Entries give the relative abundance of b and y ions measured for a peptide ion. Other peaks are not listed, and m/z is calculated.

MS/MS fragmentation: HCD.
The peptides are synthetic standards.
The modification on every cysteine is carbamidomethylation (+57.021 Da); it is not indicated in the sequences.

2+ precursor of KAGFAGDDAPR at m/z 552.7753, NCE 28
175.119 103 y1
200.139 308 b2
257.161 88 b3
272.172 118 y2
343.209 999 y3
404.229 118 b4
424.698 15 y8²⁺
458.236 367 y4
475.266 118 b5
573.263 44 y5
630.284 264 y6
647.315 103 b7
701.321 294 y7
762.342 220 b8
833.379 44 b9
848.390 73 y8
905.411 514 y9
976.448 500 y10

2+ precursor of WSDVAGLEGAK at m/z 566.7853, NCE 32
147.113 110 y1
218.150 60 y2
274.119 230 b2
275.171 450 y3
372.716 10 y8²⁺
389.146 280 b3
404.214 300 y4
488.214 30 b4
517.298 110 y5
559.251 20 b5
574.320 689 y6
645.357 999 y7
729.357 10 b7
744.425 350 y8
859.452 599 y9
946.484 649 y10

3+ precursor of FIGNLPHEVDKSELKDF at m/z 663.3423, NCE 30
166.086 100 y1
261.160 270 b2
281.113 50 y2
318.181 40 b3
409.208 160 y3
432.224 60 b4
433.735 20 y7²⁺
504.269 10 b9²⁺
522.292 80 y4
545.308 40 b5
651.335 30 y5
673.833 80 y11²⁺
722.359 529 y12²⁺
738.367 50 y6
778.901 70 y13²⁺
779.420 70 b7
835.923 40 y14²⁺
854.457 10 b15²⁺
864.434 999 y15²⁺
866.462 70 y7
911.970 10 b16²⁺
920.976 120 y16²⁺
981.489 40 y8
1080.557 40 y9
1209.600 40 y10
1346.659 20 y11
1443.711 50 y12

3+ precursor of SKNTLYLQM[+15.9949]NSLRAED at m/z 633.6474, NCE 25
134.045 269 y1
216.134 346 b2
330.177 115 b3
334.124 192 y3
410.732 192 b7²⁺
431.225 192 b4
474.761 115 b8²⁺
476.214 307 y8²⁺
490.226 461 y4
540.243 615 y9²⁺
544.309 538 b5
548.279 154 b9²⁺
596.785 692 y10²⁺
603.310 692 y5
605.300 269 b10²⁺
648.816 154 b11²⁺
678.317 423 y11²⁺
690.342 615 y6
705.358 154 b12²⁺
707.372 999 b6
783.409 230 b13²⁺
804.385 807 y7
818.927 269 b14²⁺
820.456 538 b7
883.449 154 b15²⁺
906.451 230 y15²⁺
948.515 269 b8
951.420 922 y8
1079.479 269 y9
1095.550 154 b9